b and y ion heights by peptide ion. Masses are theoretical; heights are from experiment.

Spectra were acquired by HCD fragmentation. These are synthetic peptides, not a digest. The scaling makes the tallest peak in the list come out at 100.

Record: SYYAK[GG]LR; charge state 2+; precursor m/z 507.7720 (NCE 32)
- 175.119=8 "y_1"
- 251.103=22 "b_2"
- 288.203=9 "y_2"
- 382.724=11 "y_5^2"
- 414.166=4 "b_3"
- 464.256=1 "y_6^2"
- 530.341=23 "y_3"
- 601.378=59 "y_4"
- 764.441=100 "y_5"
- 927.505=1 "y_6"

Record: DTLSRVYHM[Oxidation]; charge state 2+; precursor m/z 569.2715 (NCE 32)
- 166.053=74 "y_1"
- 217.082=20 "b_2"
- 303.112=29 "y_2"
- 336.687=1 "b_6^2"
- 461.234=11 "y_7^2"
- 466.175=7 "y_3"
- 486.749=36 "b_8^2"
- 511.758=15 "y_8^2"
- 565.244=5 "y_4"
- 573.299=20 "b_5"
- 672.367=25 "b_6"
- 721.345=4 "y_5"
- 808.377=24 "y_6"
- 835.431=100 "b_7"
- 921.461=14 "y_7"
- 972.490=30 "b_8"

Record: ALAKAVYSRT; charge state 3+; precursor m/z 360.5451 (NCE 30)
- 120.066=14 "y_1"
- 185.128=16 "b_2"
- 256.166=2 "b_3"
- 263.635=2 "y_4^2"
- 276.167=3 "y_2"
- 363.199=33 "y_3"
- 384.261=8 "b_4"
- 412.735=18 "y_7^2"
- 448.253=9 "y_8^2"
- 455.298=6 "b_5"
- 504.795=3 "y_9^2"
- 526.262=50 "y_4"
- 554.366=3 "b_6"
- 625.330=37 "y_5"
- 696.367=100 "y_6"
- 824.462=7 "y_7"
- 895.500=2 "y_8"

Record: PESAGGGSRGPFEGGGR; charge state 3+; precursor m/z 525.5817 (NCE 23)
- 227.103=24 "b_2"
- 314.135=6 "b_3"
- 346.183=2 "y_4"
- 385.172=4 "b_4"
- 538.765=2 "y_11^2"
- 567.276=6 "y_12^2"
- 595.787=23 "y_13^2"
- 615.281=2 "b_13^2"
- 631.305=16 "y_14^2"
- 674.821=100 "y_15^2"
- 739.343=25 "y_16^2"

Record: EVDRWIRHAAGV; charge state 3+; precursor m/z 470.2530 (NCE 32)
- 118.086=52 "y_1"
- 175.108=49 "y_2"
- 246.145=4 "y_3"
- 455.256=5 "y_8^2"
- 478.259=30 "b_7^2"
- 500.246=6 "b_4"
- 533.307=18 "y_9^2"
- 546.789=57 "b_8^2"
- 582.307=77 "b_9^2"
- 590.820=32 "y_10^2"
- 610.342=10 "y_6"
- 617.826=48 "b_10^2"
- 640.355=16 "y_11^2"
- 646.336=100 "b_11^2"
- 799.410=5 "b_6"
- 909.505=4 "y_8"
- 955.511=6 "b_7"

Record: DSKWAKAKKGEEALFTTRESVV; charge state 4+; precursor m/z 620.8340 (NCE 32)
- 118.086=100 "y_1"
- 166.084=1 "b_3^2"
- 203.066=7 "b_2"
- 217.155=12 "y_2"
- 331.161=15 "b_3"
- 394.208=1 "b_7^2"
- 396.217=2 "y_7^2"
- 453.574=3 "b_12^3"
- 458.256=5 "b_8^2"
- 469.751=3 "y_8^2"
- 477.253=35 "b_13^3"
- 514.947=50 "b_14^3"
- 517.241=17 "b_4"
- 522.303=10 "b_9^2"
- 526.293=8 "y_9^2"
- 550.814=3 "b_10^2"
- 563.970=17 "b_15^3"
- 588.278=12 "b_5"
- 589.330=9 "y_5"
- 597.653=6 "b_16^3"
- 615.336=21 "b_11^2"
- 679.857=19 "b_12^2"
- 683.369=9 "b_18^3"
- 690.378=40 "y_6"
- 715.375=74 "b_13^2"
- 716.373=30 "b_6"
- 717.392=19 "y_19^3"
- 726.383=20 "b_19^3"
- 755.394=98 "b_20^3"
- 771.917=80 "b_14^2"
- 783.412=9 "y_14^2"
- 787.410=7 "b_7"
- 788.417=26 "b_21^3"
- 791.426=92 "y_7"
- 845.452=16 "b_15^2"
- 882.978=6 "y_16^2"
- 895.975=2 "b_16^2"
- 915.505=6 "b_8"
- 938.494=47 "y_8"
- 1051.578=3 "y_9"
- 1100.621=3 "b_10"
- 1132.587=8 "b_20^2"

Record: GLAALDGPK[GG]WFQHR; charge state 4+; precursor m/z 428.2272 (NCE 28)
- 171.113=25 "b_2"
- 175.119=11 "y_1"
- 242.150=6 "b_3"
- 312.178=11 "y_2"
- 313.187=4 "b_4"
- 371.530=5 "y_7^3"
- 387.196=2 "y_5^2"
- 390.537=6 "y_8^3"
- 440.236=18 "y_3"
- 466.574=7 "y_10^3"
- 490.253=3 "y_11^3"
- 508.265=4 "y_6^2"
- 556.791=33 "y_7^2"
- 585.302=78 "y_8^2"
- 587.305=22 "y_4"
- 642.815=100 "y_9^2"
- 699.357=64 "y_10^2"
- 699.862=46 "b_12^2"
- 734.876=15 "y_11^2"
- 773.384=25 "y_5"

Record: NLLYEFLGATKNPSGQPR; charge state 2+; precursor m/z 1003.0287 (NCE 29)
- 228.134=36 "b_2"
- 272.172=14 "y_2"
- 341.218=43 "b_3"
- 504.282=14 "b_4"
- 633.324=14 "b_5"
- 641.337=43 "y_6"
- 686.870=14 "y_13^2"
- 751.392=7 "y_14^2"
- 755.379=29 "y_7"
- 780.393=21 "b_6"
- 832.923=29 "y_15^2"
- 883.474=21 "y_8"
- 889.465=21 "y_16^2"
- 893.477=7 "b_7"
- 984.522=36 "y_9"
- 1055.559=14 "y_10"
- 1112.581=100 "y_11"
- 1225.665=36 "y_12"
- 1364.721=7 "b_12"
- 1372.733=29 "y_13"
- 1501.776=29 "y_14"
- 1664.839=29 "y_15"

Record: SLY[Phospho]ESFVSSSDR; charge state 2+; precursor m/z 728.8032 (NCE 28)
- 175.119=18 "y_1"
- 201.123=33 "b_2"
- 377.178=5 "y_3"
- 444.153=54 "b_3"
- 464.210=21 "y_4"
- 551.242=100 "y_5"
- 573.196=20 "b_4"
- 650.310=70 "y_6"
- 660.228=6 "b_5"
- 797.379=48 "y_7"
- 884.411=76 "y_8"
- 1013.453=56 "y_9"
- 1256.483=99 "y_10"